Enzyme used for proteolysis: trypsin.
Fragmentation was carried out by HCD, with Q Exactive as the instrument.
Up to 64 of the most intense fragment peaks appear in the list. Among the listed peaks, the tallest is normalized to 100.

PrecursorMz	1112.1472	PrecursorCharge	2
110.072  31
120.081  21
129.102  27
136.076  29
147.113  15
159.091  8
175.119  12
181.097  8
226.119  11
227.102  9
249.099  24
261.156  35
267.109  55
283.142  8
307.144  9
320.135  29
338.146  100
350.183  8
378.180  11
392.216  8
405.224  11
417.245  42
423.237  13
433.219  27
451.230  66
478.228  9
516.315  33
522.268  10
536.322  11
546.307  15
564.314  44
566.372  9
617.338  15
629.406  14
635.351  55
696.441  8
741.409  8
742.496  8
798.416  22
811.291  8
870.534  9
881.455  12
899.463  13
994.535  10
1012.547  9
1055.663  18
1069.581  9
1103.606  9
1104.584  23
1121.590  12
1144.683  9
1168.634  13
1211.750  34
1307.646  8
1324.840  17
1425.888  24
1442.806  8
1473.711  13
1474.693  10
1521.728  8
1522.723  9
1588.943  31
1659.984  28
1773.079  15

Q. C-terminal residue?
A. The residue is lysine (K).

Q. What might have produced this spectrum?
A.
  EHALLAYTLGVK[Carbamidomethyl]QLIVGVNK, probability 0.90

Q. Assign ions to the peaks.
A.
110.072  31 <H immonium>
120.081  21 <?>
129.102  27 <y1-H2O>
136.076  29 <Y immonium>
147.113  15 <y1>
159.091  8 <?>
175.119  12 <?>
181.097  8 <?>
226.119  11 <?>
227.102  9 <?>
249.099  24 <b2-H2O>
261.156  35 <y2>
267.109  55 <b2>
283.142  8 <?>
307.144  9 <?>
320.135  29 <b3-H2O>
338.146  100 <b3>
350.183  8 <?>
378.180  11 <?>
392.216  8 <?>
405.224  11 <?>
417.245  42 <y4>
423.237  13 <a4>
433.219  27 <b4-H2O>
451.230  66 <b4>
478.228  9 <?>
516.315  33 <y5>
522.268  10 <?>
536.322  11 <a5>
546.307  15 <b5-H2O>
564.314  44 <b5>
566.372  9 <?>
617.338  15 <b6-H2O>
629.406  14 <y6>
635.351  55 <b6>
696.441  8 <?>
741.409  8 <b13²⁺>
742.496  8 <?>
798.416  22 <b7>
811.291  8 <?>
870.534  9 <y8>
881.455  12 <b8-H2O>
899.463  13 <b8>
994.535  10 <b9-H2O>
1012.547  9 <b9>
1055.663  18 <y9>
1069.581  9 <?>
1103.606  9 <?>
1104.584  23 <?>
1121.590  12 <?>
1144.683  9 <?>
1168.634  13 <b11>
1211.750  34 <y11>
1307.646  8 <?>
1324.840  17 <y12>
1425.888  24 <y13>
1442.806  8 <?>
1473.711  13 <?>
1474.693  10 <?>
1521.728  8 <?>
1522.723  9 <?>
1588.943  31 <y14>
1659.984  28 <y15>
1773.079  15 <y16>